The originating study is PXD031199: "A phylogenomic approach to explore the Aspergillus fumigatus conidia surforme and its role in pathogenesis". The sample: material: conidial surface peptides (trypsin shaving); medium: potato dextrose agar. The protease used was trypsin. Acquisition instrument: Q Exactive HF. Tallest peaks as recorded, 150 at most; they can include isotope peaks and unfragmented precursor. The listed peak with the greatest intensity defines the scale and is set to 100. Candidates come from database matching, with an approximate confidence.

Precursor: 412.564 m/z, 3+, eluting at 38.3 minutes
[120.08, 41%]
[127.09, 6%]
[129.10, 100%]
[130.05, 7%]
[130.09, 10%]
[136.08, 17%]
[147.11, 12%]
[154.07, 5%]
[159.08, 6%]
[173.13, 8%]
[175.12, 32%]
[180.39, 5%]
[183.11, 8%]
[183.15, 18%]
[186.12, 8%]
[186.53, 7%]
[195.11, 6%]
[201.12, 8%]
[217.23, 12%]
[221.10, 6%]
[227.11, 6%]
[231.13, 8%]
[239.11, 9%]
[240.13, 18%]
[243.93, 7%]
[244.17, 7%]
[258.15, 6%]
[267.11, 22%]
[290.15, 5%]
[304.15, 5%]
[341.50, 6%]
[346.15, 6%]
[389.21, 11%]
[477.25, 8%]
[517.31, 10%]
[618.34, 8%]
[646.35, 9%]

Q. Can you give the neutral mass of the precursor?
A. That works out to 1234.670 Da: (m/z − 1.00728) × 3.

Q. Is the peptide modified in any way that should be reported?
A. Modifications to report: none.

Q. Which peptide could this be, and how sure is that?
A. HEPLLEKVDR, probability 0.99

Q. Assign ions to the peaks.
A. 175.12 = y1, 267.11 = b2, 389.21 = y3, 517.31 = y4, 239.11 = a2, 646.35 = y5, 477.25 = b4, 618.34 = precursor^2, 195.11 = y3^2, 346.15 = b3-18, 290.15 = y2

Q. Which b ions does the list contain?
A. b2 and b4.

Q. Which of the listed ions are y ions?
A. y1, y2, y3, y4 and y5.

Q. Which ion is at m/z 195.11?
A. m/z 195.11, ion y3^2, the last 3 residues (VDR), charge 2+.

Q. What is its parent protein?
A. Multicopper oxidase abr1 (abr1, Q4WZB4, Aspergillus fumigatus), residues 337 to 346; number of other genes with the same peptide: 4.